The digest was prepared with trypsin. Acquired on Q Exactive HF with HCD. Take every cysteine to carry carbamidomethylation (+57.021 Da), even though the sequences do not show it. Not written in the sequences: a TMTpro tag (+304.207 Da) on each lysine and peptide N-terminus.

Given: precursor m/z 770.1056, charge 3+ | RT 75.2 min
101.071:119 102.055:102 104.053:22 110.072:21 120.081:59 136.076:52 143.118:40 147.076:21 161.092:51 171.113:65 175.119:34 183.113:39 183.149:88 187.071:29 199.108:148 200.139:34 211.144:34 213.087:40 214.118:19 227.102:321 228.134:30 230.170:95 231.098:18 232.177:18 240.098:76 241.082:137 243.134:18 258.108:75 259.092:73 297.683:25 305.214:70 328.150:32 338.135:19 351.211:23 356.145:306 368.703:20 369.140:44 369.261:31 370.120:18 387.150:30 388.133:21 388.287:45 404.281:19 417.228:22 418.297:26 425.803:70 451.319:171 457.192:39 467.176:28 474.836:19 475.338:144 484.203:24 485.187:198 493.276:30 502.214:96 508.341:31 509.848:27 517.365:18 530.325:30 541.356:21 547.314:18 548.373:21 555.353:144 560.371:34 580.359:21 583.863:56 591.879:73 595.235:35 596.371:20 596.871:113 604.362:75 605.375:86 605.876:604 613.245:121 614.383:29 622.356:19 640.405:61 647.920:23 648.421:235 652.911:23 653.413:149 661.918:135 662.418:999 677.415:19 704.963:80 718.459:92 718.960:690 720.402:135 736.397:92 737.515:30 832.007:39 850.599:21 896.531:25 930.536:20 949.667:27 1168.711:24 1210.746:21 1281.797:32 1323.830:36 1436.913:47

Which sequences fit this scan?
KLVCTLLPEEEQVAA
Match probability: 99%

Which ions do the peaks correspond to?
y2 161.092; b1 737.515; b1^2+ 369.261; b2 850.599; b2^2+ 425.803; b3 949.667; b3^2+ 475.338; b4^2+ 555.353; b5 1210.746; b5^2+ 605.876; b6 1323.830; b6^2+ 662.418; b7 1436.913; b7^2+ 718.960; b9^2+ 832.007; b10^2+ 896.531; b5-H2O^2+ 596.871; b6-H2O^2+ 653.413; int. VA-CO 143.118; int. VA 171.113; int. LP-CO 183.149; int. PE-CO 199.108; int. QV-CO 200.139; int. LP 211.144; int. PE 227.102; int. QV 228.134; int. EE-CO 231.098; int. EQ-H2O 240.098; int. EE-H2O 241.082; int. EQ 258.108; int. EE 259.092; int. PEE-H2O 338.135; int. PEE 356.145; int. EEQ-H2O 369.140; int. EEQ 387.150; int. EEE 388.133; int. PEEE 485.187; int. PEEEQ 613.245; Imm-Q 101.071; Imm-E 102.055; cleaved tag 305.214

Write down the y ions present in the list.
y2.

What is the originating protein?
Glycine dehydrogenase (decarboxylating) 1, mitochondrial (GLDP1, Q94B78), residues 1019 to 1033 (other genes whose proteins hold it: 2).

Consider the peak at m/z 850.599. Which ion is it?
The peak at m/z 850.599 comes from b2, that is, the first 2 residues (KL), charge 1+.

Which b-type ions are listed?
b1, b2, b3, b4, b5, b6, b7, b9 and b10.